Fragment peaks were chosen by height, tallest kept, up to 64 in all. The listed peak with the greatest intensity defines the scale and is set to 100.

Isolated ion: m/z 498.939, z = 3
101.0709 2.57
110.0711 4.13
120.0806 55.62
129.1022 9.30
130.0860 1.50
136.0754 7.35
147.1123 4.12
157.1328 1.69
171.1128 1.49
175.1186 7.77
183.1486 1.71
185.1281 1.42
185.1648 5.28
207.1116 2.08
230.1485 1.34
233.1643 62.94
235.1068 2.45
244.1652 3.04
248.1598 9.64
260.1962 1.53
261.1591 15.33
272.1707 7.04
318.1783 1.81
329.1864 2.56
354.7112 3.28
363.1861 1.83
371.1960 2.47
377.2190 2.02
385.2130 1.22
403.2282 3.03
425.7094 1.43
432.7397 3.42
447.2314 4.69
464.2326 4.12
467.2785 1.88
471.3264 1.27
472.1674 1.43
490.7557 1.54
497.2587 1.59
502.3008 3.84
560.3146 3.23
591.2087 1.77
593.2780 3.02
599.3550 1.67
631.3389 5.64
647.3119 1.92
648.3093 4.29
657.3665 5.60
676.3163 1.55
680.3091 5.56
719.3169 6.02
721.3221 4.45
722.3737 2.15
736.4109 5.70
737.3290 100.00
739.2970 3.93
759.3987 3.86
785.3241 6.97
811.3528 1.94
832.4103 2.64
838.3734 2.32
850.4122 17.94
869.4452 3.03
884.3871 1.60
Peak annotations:
175.1186  y1
403.2282  y3
502.3008  y4
631.3389  y5
759.3987  y6
385.2130  b3
599.3550  b5
736.4109  b6
432.7397  b7 2+
497.2587  b8 2+
371.1960  y6-H2O 2+
101.0709  Q immonium
110.0711  H immonium
Candidates, best first:
1) LDRLTHQEVLDR | 90%
Modifications: none; Molecular formula: C63H107N21O21; Monoisotopic mass: 1493.7950 Da; Backbone bonds with an ion: 7 of 11; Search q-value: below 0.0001
Likely also present: FLGSETDTK, charge 2, m/z 499.25; its peaks: y1 147.1123, y2 248.1598, b2 261.1591, b3 318.1783, y3 363.1861, y4 464.2326, y5 593.2780, y6 680.3091, y7 737.3290, y8 850.4122

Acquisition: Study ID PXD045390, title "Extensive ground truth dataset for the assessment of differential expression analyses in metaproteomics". The protein sample was treated with trypsin for digestion. For these measurements the instrument was Orbitrap Exploris 480 and fragmentation was done by HCD.